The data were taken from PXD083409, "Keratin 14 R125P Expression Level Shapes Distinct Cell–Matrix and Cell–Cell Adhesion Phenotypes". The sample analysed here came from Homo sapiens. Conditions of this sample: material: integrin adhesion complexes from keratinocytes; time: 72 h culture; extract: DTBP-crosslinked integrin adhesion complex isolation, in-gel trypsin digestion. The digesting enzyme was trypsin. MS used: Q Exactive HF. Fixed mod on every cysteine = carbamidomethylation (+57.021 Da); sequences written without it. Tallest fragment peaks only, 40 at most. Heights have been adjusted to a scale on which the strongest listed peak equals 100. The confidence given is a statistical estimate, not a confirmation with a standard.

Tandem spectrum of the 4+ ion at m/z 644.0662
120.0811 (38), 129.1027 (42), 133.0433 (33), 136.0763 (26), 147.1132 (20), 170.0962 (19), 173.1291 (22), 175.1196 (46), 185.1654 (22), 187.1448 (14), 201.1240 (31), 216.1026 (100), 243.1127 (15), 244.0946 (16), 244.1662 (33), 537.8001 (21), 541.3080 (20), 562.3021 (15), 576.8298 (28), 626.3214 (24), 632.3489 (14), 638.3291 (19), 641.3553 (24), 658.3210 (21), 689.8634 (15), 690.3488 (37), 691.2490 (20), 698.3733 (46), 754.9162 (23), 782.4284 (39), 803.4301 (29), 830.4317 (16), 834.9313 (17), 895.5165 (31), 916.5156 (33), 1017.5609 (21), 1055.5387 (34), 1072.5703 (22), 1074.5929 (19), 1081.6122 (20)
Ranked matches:
1) VEDM[+15.9949]AELTCLNEASVLHNLKDR (prob. 90%)
Modified residues: oxidation on M4
Chemical formula: C106H177N31O39S2
Theoretical neutral mass: 2572.2261 Da
Precursor error: +3.7 ppm
Share of listed intensity explained: 36%
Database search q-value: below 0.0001
Taxon: Homo sapiens
Marked peaks:
120.0811 38 none
129.1027 42 none
133.0433 33 imm(C(cam))
136.0763 26 none
147.1132 20 none
170.0962 19 none
173.1291 22 none
175.1196 46 y1
185.1654 22 none
187.1448 14 none
201.1240 31 a2
216.1026 100 none
243.1127 15 none
244.0946 16 none
244.1662 33 none
537.8001 21 none
541.3080 20 y9++
562.3021 15 none
576.8298 28 y10++
626.3214 24 none
632.3489 14 y11-H2O++
638.3291 19 none
641.3553 24 y11++
658.3210 21 none
689.8634 15 y12-NH3++
690.3488 37 none
691.2490 20 none
698.3733 46 y12++
754.9162 23 y13++
782.4284 39 y6
803.4301 29 none
830.4317 16 none
834.9313 17 y14++
895.5165 31 y7
916.5156 33 none
1017.5609 21 none
1055.5387 34 none
1072.5703 22 none
1074.5929 19 none
1081.6122 20 y9